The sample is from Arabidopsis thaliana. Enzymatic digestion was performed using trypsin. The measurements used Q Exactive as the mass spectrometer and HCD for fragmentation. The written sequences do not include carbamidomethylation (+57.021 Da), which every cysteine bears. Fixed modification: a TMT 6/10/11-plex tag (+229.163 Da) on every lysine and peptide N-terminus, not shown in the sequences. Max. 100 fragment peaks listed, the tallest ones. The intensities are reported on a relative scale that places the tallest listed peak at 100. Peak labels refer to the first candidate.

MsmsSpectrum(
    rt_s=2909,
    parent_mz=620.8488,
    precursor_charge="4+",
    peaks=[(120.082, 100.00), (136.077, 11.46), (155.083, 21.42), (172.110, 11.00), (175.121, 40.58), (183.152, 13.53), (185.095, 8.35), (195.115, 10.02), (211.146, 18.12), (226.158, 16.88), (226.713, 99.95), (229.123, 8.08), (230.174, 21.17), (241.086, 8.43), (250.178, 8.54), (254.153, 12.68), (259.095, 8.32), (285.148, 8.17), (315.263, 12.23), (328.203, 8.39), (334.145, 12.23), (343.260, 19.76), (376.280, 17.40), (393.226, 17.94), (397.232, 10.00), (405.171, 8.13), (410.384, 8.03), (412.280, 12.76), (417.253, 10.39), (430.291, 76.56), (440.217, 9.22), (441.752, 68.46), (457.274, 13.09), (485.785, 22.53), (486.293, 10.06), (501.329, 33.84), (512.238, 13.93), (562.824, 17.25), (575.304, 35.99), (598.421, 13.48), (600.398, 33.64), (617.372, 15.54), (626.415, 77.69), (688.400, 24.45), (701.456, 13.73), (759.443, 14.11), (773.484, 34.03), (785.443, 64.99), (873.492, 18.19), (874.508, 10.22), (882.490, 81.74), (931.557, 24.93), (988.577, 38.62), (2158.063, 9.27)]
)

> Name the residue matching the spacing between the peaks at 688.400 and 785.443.
The gap is 97.043, which matches proline (P), residue mass 97.053.

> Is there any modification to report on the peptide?
The answer is no.

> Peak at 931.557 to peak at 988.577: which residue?
It works out to 57.020, which fits glycine (G) (residue mass 57.021).

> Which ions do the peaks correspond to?
y1 = 175.121 | y3^2 = 195.115 | y4 = 575.304 | y5 = 688.400 | y6 = 785.443 | y6^2 = 393.226 | y7 = 882.490 | y7^2 = 441.752 | b1 = 343.260 | b2 = 430.291 | b4 = 626.415 | b5 = 773.484 | b7 = 931.557 | b8 = 988.577 | b2-H2O = 412.280 | a1 = 315.263 | a4 = 598.421 | internal GP = 155.083 | internal PI-CO = 183.152 | internal SP = 185.095 | internal PI = 211.146 | internal VE = 229.123 | internal EE-H2O = 241.086 | internal PGV = 254.153 | internal EE = 259.095 | internal PIW = 397.232 | internal PGVEE = 512.238 | Imm-F = 120.082 | tag ion = 230.174

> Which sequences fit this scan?
LSPVFTGGPGVEEVPPIWVDR
Chance of being right: 0.99

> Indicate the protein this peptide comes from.
Protein TOC75-3, chloroplastic (TOC75-3, Q9STE8), residues 542 to 562 (shared; other genes: 3).